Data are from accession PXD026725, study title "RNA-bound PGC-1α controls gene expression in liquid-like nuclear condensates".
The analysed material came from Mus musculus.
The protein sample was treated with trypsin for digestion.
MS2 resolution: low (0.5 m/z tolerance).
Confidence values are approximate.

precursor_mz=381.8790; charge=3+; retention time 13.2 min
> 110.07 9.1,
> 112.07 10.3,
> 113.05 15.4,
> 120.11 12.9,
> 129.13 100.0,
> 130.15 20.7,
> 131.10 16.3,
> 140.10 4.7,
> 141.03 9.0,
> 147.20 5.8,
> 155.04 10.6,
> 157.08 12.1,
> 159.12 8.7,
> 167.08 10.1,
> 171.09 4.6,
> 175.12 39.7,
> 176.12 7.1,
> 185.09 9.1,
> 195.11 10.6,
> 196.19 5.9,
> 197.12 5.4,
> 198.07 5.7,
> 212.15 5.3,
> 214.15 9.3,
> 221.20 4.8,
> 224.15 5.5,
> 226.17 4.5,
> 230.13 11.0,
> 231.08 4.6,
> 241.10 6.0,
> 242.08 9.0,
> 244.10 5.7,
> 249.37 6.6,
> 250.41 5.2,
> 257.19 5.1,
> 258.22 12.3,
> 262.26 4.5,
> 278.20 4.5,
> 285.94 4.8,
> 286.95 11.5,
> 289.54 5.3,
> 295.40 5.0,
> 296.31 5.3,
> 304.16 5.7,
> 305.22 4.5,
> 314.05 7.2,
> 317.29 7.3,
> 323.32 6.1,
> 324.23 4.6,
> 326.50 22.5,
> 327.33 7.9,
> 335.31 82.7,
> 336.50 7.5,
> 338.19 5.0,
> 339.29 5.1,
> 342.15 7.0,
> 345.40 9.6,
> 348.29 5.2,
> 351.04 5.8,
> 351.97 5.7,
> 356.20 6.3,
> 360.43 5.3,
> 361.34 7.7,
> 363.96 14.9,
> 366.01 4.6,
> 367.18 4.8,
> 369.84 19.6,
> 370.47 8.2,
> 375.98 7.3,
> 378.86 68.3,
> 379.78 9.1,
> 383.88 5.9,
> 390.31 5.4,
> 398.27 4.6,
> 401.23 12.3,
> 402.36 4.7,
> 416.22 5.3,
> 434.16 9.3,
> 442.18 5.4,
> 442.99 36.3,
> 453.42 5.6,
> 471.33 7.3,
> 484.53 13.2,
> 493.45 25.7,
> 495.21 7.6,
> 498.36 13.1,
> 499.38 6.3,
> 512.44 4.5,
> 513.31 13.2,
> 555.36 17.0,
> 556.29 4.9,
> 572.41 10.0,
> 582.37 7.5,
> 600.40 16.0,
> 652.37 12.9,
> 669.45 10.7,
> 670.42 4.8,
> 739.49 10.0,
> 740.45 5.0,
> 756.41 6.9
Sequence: GTTKSPGPSRR (99%)
Molecular formula: C46H82N18O16; Monoisotopic mass: 1142.6156 Da; Cleavages seen: 7 of 10; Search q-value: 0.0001; Source protein: Serine/threonine-protein kinase DCLK1 (Dclk1, Q9JLM8); Protein positions: 294-304; Taxon: Mus musculus; Neutral mass: 1142.615 Da
Peak assignments:
175.12 y1
258.22 y4(2+)
669.45 y6
335.31 y6(2+)
756.41 y7
378.86 y7(2+)
442.99 y8(2+)
493.45 y9(2+)
159.12 b2
363.96 b8(2+)
157.08 y1-H2O
401.23 y3-NH3
498.36 y4-NH3
141.03 b2-H2O
242.08 b3-H2O
286.95 y5(2+) or b6(2+)
572.41 y5 or b6
402.36 y3-NH3 iso1
670.42 y6 iso1